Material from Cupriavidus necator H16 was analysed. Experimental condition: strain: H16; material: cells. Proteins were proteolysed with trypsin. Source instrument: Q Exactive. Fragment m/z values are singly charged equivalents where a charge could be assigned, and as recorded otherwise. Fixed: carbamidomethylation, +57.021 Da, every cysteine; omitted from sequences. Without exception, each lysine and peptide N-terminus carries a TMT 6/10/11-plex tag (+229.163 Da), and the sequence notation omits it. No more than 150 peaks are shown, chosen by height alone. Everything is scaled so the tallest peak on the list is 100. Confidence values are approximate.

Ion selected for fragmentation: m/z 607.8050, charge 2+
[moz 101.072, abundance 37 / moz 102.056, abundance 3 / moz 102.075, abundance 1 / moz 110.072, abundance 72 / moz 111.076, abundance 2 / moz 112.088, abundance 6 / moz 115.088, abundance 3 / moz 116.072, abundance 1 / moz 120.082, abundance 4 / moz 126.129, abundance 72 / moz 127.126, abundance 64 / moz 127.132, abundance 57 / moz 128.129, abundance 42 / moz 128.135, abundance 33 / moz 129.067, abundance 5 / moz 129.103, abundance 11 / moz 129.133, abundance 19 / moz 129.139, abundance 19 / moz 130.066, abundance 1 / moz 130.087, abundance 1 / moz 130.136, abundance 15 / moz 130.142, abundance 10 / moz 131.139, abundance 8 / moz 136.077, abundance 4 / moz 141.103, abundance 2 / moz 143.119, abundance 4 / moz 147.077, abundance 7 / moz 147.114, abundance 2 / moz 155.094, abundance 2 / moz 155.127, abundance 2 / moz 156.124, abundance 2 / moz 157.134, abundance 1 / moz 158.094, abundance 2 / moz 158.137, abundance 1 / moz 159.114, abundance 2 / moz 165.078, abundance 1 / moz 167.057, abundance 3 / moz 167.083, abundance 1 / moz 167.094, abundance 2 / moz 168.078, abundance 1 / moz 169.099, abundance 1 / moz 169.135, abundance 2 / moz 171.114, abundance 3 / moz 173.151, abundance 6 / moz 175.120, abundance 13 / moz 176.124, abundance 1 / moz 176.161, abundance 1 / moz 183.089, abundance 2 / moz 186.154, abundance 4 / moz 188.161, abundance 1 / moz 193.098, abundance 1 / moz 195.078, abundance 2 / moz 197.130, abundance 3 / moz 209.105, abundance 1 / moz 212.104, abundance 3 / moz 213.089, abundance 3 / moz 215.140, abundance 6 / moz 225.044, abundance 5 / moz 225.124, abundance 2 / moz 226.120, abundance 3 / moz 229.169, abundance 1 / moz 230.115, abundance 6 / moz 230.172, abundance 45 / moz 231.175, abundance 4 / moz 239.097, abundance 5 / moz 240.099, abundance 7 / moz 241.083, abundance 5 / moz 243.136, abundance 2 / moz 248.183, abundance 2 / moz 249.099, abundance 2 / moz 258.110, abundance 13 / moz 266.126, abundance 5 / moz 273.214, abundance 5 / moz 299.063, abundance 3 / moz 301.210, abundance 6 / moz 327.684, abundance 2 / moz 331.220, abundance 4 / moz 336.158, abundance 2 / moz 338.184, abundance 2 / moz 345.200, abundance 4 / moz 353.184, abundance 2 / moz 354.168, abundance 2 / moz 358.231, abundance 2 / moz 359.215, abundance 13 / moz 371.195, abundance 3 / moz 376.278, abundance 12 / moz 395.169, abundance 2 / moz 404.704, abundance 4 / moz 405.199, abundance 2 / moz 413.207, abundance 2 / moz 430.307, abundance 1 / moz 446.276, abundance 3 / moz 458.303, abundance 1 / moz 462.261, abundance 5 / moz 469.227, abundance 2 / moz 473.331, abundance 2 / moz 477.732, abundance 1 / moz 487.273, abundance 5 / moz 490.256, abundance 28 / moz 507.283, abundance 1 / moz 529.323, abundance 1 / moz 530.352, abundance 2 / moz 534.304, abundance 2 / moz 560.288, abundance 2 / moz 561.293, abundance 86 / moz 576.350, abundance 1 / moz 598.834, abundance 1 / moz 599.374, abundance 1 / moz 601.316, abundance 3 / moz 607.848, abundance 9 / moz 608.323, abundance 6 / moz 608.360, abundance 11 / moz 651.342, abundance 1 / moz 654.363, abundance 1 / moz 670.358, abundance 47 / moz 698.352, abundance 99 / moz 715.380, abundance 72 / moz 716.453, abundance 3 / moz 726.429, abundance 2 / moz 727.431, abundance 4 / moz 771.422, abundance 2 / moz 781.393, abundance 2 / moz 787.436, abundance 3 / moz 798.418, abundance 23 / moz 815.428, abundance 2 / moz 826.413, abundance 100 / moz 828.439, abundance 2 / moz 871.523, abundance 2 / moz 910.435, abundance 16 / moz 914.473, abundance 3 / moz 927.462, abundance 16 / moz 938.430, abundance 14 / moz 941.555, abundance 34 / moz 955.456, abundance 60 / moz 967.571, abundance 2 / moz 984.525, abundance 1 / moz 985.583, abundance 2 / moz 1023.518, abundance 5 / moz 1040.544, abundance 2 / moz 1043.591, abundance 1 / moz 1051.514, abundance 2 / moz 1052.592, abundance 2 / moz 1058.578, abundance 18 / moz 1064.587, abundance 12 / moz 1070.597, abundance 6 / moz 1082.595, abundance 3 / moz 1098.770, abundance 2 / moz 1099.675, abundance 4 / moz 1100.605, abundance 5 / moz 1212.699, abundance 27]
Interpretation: EMAHQEIGA
Match probability: 99%
Also possible: none found
Modified residues: only the fixed ones | Monoisotopic mass: 1213.5964 Da | Precursor mass error: -0.8 ppm | Observed mass: 1213.595 Da | Peptide ends: one end was not made by the enzyme | Residues whose order the peaks leave open: G8-A9
Ions assigned:
b5	826.413
b4	698.352
b3	561.293
imm H	110.072
reporter	126.129
reporter	127.126
b6	955.456
reporter	127.132
a4	670.358
intact tag	230.172
reporter	128.129
imm Q	101.072
reporter	128.135
b2	490.256
a5	798.418
reporter	129.139
reporter	129.133
a6	927.462
reporter	130.136
b6-NH3	938.430
b1	359.215
QE internal	258.110
reporter	130.142
reporter	131.139
QE-H2O internal	240.099
y2	147.077
QE-CO internal	230.115
EI-CO internal	215.140
a2	462.261
HQ internal	266.126
y2-H2O	129.067
a1	331.220
IG-CO internal	143.119
intact tag+i	231.175
b5-H2O^2	404.704
IG internal	171.114
imm E	102.056
y4-H2O	371.195
HQE internal	395.169
EI internal	243.136
b6-H2O^2	469.227
b7-NH3	1051.514
imm H+i	111.076
EI-H2O internal	225.124
b5-NH3^2	405.199
AH internal	209.105
imm Q+i	102.075